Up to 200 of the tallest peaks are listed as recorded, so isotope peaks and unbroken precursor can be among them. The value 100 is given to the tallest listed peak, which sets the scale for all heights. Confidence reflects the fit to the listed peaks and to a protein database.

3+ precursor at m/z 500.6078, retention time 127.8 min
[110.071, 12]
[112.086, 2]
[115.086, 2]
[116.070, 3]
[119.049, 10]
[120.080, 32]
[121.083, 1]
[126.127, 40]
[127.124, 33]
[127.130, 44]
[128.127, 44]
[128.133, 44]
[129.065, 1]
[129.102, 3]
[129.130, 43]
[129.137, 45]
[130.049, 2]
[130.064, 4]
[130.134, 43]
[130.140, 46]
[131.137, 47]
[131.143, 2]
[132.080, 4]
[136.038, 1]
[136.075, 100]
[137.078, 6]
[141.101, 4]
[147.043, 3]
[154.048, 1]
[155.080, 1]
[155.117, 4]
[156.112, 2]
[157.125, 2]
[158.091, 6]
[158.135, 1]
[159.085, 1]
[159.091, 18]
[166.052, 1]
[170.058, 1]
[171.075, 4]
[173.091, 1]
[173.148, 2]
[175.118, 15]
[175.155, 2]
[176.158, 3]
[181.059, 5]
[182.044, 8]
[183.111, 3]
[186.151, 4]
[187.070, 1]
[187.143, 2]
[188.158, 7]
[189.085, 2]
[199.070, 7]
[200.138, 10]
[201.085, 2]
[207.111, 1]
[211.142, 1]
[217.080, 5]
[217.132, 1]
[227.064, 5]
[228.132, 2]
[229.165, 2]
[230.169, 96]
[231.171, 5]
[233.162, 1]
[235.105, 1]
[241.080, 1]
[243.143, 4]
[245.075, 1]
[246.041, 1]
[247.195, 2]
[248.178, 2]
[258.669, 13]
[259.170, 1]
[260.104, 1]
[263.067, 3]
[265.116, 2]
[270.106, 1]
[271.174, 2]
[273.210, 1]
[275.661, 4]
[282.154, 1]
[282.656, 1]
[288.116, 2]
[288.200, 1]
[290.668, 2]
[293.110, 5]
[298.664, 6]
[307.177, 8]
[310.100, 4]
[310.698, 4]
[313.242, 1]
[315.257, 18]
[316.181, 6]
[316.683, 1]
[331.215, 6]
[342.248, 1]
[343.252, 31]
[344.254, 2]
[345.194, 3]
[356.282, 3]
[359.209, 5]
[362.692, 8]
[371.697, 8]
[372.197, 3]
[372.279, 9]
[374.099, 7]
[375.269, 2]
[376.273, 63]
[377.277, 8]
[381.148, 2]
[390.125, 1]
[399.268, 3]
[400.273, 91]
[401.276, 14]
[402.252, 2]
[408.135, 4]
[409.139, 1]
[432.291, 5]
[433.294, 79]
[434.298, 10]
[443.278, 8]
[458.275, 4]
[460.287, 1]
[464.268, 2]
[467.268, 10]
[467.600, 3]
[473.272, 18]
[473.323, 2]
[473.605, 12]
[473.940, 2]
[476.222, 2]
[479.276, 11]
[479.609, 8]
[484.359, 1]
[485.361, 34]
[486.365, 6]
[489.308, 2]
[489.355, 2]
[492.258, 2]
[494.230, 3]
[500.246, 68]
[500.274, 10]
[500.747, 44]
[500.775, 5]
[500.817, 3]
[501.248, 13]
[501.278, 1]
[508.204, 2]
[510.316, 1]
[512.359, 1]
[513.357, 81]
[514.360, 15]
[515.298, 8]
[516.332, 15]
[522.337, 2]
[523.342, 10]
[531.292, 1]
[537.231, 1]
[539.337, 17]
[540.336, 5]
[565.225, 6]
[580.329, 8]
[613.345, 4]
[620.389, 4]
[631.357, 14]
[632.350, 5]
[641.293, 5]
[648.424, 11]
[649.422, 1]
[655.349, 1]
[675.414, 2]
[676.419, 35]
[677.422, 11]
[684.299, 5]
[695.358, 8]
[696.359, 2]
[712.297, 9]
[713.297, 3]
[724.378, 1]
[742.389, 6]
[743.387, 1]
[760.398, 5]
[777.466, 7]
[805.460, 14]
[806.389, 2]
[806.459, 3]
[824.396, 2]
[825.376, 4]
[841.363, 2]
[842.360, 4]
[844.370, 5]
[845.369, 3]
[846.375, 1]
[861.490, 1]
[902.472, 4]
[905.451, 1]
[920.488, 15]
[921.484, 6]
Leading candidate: (tmt)-LGIYEDM(ox)GK(tmt) [almost certain]
Formula: C61[13C]8H112N12[15N]2O20S
Mass error: -6.1 ppm
Residues the ladder does not order: none
Assignments: 126.127 = reporter, 127.124 = reporter, 127.130 = reporter, 128.127 = reporter, 128.133 = reporter, 129.130 = reporter, 129.137 = reporter, 130.134 = reporter, 130.140 = reporter, 131.137 = reporter, 131.143 = reporter, 136.075 = Imm-Y, 137.078 = Imm-Y 13C, 217.080 = int. ED-CO, 227.064 = int. ED-H2O, 230.169 = tag ion, 231.171 = tag ion 13C, 245.075 = int. ED, 258.669 = y3-CH4SO++, 259.170 = y3-CH4SO++ 13C, 263.067 = int. DM(ox), 265.116 = int. YE-CO, 282.154 = y3-NH3++, 282.656 = y3-NH3++ 13C, 290.668 = y3++, 293.110 = int. YE, 315.257 = a1, 343.252 = b1, 344.254 = b1 13C, 372.279 = a2, 376.273 = y1, 377.277 = y1 13C, 390.125 = int. YED-H2O, 400.273 = b2, 401.276 = b2 13C, 408.135 = int. YED, 409.139 = int. YED 13C, 433.294 = y2, 434.298 = y2 13C, 479.276 = precursor-CH4SO+++, 479.609 = precursor-CH4SO+++ 13C, 485.361 = a3, 486.365 = a3 13C, 494.230 = y6++, 513.357 = b3, 514.360 = b3 13C, 516.332 = y3-CH4SO, 580.329 = y3, 631.357 = y4-CH4SO, 648.424 = a4, 649.422 = a4 13C, 676.419 = b4, 677.422 = b4 13C, 695.358 = y4, 696.359 = y4 13C, 760.398 = y5-CH4SO, 777.466 = a5, 805.460 = b5, 806.389 = y5-H2O, 806.459 = b5 13C, 824.396 = y5, 902.472 = b6-H2O, 920.488 = b6, 921.484 = b6 13C

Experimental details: Species in the dataset: Mus musculus and Rattus norvegicus. The enzyme used for digestion was trypsin. Which instrument? Q Exactive HF.